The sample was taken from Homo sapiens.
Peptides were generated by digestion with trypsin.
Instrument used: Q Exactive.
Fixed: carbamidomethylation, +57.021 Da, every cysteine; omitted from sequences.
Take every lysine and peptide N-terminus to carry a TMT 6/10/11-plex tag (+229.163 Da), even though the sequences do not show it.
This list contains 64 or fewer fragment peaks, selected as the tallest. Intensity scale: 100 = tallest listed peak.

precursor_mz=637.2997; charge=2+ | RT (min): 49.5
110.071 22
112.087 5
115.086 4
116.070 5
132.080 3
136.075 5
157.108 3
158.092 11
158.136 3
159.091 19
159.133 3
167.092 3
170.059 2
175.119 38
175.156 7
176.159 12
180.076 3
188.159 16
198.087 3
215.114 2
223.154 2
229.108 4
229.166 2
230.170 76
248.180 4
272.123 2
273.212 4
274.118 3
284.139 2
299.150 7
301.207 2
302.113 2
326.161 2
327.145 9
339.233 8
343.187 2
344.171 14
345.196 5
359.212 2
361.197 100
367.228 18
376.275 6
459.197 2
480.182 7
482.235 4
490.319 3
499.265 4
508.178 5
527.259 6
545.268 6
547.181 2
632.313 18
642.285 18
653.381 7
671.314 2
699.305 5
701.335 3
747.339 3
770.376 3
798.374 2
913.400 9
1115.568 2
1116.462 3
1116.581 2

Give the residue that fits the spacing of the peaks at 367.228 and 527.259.
For a gap of 160.031, the match is cysteine (C) with carbamidomethylation, with residue mass 160.031.

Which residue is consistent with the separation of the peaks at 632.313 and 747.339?
Measured gap 115.026 versus residue mass 115.027: a match to asparagine (N) with deamidation.

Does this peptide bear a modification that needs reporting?
Yes, report deamidation on N3.

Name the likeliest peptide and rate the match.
{"HCN(deam)GVDWR": "secure"}

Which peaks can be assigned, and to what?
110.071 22 imm H
112.087 5 imm R-NH3
115.086 4 unknown
116.070 5 unknown
132.080 3 unknown
136.075 5 unknown
157.108 3 y1-H2O
158.092 11 y1-NH3
158.136 3 unknown
159.091 19 imm W
159.133 3 unknown
167.092 3 unknown
170.059 2 unknown
175.119 38 y1
175.156 7 unknown
176.159 12 unknown
180.076 3 unknown
188.159 16 unknown
198.087 3 unknown
215.114 2 unknown
223.154 2 unknown
229.108 4 unknown
229.166 2 unknown
230.170 76 intact tag
248.180 4 unknown
272.123 2 int. N(deam)GV
273.212 4 unknown
274.118 3 int. DW-CO
284.139 2 unknown
299.150 7 unknown
301.207 2 unknown
302.113 2 int. DW
326.161 2 unknown
327.145 9 unknown
339.233 8 a1
343.187 2 y2-H2O
344.171 14 y2-NH3
345.196 5 unknown
359.212 2 unknown
361.197 100 y2
367.228 18 b1
376.275 6 unknown
459.197 2 y3-NH3
480.182 7 unknown
482.235 4 unknown
490.319 3 unknown
499.265 4 a2
508.178 5 unknown
527.259 6 b2
545.268 6 unknown
547.181 2 unknown
632.313 18 y5
642.285 18 b3
653.381 7 unknown
671.314 2 a4
699.305 5 b4
701.335 3 unknown
747.339 3 y6
770.376 3 a5
798.374 2 b5
913.400 9 b6
1115.568 2 unknown
1116.462 3 unknown
1116.581 2 unknown

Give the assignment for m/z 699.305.
Identity of m/z 699.305: b4 - the first 4 residues (HCNG), charge 1+.

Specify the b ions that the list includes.
b1, b2, b3, b4, b5 and b6.

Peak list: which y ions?
y1, y2, y5 and y6.